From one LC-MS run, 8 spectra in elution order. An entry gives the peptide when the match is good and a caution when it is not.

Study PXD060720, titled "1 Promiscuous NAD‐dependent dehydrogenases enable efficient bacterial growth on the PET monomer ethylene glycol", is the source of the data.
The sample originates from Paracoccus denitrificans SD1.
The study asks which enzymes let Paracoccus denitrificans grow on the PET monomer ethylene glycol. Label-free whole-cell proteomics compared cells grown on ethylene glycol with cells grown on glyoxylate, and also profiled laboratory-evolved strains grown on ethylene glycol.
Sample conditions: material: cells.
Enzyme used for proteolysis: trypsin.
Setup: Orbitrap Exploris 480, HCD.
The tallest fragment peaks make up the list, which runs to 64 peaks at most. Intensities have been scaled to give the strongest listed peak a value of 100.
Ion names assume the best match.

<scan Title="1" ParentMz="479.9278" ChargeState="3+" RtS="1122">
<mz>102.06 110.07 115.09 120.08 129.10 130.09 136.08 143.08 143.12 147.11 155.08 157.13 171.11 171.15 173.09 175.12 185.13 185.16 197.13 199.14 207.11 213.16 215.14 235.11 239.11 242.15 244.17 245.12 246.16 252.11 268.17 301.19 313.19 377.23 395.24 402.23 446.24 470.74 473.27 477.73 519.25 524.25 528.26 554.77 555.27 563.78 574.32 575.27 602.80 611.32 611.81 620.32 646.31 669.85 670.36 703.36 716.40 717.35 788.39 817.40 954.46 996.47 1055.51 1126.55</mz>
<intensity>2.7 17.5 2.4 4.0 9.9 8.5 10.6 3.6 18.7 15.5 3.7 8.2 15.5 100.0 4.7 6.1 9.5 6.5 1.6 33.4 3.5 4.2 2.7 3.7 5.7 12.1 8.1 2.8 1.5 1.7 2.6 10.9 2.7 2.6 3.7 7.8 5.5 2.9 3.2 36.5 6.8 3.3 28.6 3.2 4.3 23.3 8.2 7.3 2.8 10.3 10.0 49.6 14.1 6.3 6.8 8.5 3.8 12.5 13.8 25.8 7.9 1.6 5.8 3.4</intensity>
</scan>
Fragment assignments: no assignments
Putative IDs: none found

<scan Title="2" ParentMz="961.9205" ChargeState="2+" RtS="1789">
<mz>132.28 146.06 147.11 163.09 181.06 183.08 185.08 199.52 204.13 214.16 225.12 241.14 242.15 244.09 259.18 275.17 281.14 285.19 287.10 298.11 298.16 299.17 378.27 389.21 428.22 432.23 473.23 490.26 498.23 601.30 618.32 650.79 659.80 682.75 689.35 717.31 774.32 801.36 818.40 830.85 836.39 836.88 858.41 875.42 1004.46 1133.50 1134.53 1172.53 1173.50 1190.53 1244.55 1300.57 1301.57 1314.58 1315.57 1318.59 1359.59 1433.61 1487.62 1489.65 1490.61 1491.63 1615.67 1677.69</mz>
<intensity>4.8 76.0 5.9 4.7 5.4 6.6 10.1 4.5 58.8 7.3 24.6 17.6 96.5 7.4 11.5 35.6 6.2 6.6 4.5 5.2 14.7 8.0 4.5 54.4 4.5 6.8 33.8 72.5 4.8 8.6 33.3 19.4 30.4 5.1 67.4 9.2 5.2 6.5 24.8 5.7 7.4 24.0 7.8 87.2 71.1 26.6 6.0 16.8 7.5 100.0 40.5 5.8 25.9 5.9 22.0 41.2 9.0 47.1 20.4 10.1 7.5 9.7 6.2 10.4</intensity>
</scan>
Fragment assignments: no assignments
Putative IDs: unidentified

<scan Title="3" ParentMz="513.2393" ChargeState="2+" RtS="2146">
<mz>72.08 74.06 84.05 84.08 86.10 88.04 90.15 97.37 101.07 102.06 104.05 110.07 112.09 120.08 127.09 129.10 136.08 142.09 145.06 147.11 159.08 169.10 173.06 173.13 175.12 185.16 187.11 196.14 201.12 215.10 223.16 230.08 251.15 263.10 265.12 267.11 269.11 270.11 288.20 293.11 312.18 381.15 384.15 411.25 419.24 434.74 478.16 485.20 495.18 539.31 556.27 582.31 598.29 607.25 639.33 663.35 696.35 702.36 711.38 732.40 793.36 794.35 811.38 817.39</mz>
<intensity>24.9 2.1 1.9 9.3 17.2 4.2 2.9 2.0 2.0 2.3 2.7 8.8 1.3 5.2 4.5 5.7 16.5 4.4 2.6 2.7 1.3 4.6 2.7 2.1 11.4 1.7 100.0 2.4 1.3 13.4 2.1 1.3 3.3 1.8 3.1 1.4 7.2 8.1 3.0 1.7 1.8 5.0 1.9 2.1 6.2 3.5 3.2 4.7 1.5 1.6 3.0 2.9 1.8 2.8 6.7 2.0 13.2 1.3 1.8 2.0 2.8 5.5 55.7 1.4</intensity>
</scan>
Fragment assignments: no assignments
Putative IDs: no confident match

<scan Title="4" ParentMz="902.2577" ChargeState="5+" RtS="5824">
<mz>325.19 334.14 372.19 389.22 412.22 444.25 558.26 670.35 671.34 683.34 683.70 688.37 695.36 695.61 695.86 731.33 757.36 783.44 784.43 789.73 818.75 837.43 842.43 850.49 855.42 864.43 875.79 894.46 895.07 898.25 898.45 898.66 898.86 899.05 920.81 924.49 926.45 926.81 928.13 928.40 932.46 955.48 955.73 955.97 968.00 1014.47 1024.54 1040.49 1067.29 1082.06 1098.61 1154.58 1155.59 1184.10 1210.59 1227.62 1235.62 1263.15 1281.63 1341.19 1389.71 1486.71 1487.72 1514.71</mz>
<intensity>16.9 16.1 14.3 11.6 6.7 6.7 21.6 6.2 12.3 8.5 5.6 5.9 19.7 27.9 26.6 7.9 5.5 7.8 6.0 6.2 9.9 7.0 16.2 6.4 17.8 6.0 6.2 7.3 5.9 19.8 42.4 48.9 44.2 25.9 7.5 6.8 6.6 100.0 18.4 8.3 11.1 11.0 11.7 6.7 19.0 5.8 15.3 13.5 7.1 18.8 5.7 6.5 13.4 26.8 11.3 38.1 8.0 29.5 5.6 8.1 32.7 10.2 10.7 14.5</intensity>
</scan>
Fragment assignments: no assignments
Putative IDs: none found

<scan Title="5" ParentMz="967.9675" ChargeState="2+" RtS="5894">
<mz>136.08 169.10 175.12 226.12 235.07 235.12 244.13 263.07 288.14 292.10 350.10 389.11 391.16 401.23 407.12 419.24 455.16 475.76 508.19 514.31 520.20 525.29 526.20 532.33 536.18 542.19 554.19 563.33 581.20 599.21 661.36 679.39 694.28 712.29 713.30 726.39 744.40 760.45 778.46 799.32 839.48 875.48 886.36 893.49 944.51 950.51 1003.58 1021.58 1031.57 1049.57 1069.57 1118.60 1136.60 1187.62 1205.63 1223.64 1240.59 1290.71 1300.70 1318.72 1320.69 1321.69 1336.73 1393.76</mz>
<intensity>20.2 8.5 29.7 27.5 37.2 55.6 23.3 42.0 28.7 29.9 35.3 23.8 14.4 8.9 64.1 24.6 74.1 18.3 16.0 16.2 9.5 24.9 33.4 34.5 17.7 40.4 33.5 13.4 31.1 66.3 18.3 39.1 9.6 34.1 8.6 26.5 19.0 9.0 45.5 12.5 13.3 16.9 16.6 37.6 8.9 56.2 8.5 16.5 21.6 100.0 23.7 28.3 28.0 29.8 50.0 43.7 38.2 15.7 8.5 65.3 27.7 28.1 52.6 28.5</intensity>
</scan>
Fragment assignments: no assignments
Putative IDs: none found

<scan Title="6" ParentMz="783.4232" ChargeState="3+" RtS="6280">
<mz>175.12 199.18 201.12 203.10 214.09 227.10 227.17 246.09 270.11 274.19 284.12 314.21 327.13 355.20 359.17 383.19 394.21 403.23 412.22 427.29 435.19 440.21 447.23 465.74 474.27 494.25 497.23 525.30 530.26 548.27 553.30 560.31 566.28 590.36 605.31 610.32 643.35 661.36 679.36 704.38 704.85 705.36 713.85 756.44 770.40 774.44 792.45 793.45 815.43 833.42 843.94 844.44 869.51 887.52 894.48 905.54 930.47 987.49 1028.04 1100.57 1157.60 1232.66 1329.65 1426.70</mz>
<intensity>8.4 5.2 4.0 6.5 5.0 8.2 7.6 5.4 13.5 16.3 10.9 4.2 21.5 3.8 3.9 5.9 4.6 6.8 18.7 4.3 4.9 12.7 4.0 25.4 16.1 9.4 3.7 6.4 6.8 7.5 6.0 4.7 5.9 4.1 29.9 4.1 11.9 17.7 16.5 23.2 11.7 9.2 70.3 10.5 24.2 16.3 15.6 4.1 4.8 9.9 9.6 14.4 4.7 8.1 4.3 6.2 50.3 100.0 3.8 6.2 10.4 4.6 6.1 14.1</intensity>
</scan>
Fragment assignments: no assignments
Putative IDs: no peptide assigned

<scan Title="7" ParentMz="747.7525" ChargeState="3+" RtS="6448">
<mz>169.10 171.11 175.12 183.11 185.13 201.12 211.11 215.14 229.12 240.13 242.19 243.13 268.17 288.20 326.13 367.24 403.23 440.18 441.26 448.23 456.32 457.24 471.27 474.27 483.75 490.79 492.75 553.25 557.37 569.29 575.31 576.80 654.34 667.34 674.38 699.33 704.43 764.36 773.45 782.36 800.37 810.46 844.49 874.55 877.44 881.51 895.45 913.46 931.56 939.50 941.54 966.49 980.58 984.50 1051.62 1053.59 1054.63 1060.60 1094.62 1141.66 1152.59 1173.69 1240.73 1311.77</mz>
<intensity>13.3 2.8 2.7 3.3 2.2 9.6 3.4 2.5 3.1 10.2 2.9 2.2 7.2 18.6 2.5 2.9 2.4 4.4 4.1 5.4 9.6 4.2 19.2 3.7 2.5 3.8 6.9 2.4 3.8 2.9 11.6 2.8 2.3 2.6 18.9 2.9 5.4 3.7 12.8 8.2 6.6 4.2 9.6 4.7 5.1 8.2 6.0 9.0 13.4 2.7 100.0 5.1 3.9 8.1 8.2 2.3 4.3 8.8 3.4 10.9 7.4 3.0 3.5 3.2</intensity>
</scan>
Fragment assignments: no assignments
Putative IDs: not identified

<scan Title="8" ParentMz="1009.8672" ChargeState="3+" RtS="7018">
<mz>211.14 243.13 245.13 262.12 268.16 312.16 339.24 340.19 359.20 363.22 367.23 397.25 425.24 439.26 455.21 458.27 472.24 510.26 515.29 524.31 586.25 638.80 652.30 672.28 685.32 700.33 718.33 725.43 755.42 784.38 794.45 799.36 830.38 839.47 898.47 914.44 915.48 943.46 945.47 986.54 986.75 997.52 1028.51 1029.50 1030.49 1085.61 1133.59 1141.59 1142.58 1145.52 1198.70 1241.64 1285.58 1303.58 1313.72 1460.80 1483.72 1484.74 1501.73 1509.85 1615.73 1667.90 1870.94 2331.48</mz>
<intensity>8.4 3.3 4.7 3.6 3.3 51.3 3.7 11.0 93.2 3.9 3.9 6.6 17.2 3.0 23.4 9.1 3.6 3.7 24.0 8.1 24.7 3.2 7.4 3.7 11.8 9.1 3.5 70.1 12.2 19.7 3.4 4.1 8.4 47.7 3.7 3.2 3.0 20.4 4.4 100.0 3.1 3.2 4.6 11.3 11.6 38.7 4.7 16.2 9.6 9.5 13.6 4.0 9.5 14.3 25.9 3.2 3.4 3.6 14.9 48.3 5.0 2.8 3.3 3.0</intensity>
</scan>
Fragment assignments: no assignments
Putative IDs: no reliable match